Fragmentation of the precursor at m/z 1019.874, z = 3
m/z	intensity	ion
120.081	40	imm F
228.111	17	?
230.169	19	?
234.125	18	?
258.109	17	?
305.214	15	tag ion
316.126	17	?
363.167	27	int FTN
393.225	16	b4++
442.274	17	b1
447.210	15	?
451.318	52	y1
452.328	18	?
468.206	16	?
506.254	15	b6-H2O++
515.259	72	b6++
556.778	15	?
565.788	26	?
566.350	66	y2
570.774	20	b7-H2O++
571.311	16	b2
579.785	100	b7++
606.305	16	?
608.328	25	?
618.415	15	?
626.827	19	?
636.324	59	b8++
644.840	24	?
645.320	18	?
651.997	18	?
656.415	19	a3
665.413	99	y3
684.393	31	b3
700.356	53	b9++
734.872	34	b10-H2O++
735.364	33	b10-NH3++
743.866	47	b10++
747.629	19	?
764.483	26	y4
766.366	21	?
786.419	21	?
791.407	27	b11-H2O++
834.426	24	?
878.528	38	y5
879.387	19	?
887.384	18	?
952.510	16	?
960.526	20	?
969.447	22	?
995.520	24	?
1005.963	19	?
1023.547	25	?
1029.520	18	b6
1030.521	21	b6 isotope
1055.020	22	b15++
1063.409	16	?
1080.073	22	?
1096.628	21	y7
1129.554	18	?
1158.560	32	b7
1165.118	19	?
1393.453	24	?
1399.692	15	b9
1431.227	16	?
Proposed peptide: (+304.21)-HELTDEELQSLFTNFANVVDK(+304.21)
Reliability: 0.99
Mods: a TMTpro tag on the N-terminus and a TMTpro tag on K21
Calculated mass: 3056.5952 Da
Explained intensity: 61%
Cleavages seen: 16 of 20
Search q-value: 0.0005
Protein: Afamin (AFM, P43652)
Species: Homo sapiens
Neutral mass: 3056.600 Da
Residues the ladder does not order: D5-E6, L11-N14

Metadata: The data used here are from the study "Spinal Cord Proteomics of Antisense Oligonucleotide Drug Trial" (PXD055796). Sample organism: Homo sapiens. The sample was digested using trypsin. For these measurements the instrument was Orbitrap Astral and fragmentation was done by HCD.